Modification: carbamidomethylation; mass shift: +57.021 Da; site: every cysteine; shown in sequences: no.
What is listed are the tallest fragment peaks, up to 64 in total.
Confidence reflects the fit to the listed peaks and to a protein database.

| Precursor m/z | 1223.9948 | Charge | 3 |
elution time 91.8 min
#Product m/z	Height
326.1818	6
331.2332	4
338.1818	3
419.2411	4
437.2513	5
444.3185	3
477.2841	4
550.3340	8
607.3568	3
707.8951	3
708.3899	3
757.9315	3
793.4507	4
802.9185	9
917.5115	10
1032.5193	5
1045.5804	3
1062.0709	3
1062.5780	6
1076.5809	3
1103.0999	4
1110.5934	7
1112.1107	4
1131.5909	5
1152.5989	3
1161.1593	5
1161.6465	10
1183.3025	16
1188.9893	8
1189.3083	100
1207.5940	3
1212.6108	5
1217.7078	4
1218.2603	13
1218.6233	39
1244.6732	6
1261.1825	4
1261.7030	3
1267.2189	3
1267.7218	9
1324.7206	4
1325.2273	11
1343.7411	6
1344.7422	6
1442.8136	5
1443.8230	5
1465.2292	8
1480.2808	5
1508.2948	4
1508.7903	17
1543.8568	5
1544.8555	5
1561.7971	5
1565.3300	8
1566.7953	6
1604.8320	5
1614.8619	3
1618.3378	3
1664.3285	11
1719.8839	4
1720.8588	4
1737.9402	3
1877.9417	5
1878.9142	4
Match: none found
Precursor neutral mass: 3668.963 Da

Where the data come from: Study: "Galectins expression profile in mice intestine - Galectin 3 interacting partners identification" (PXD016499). Species of origin: Mus musculus. The proteins were cleaved with trypsin. Which fragmentation method? HCD.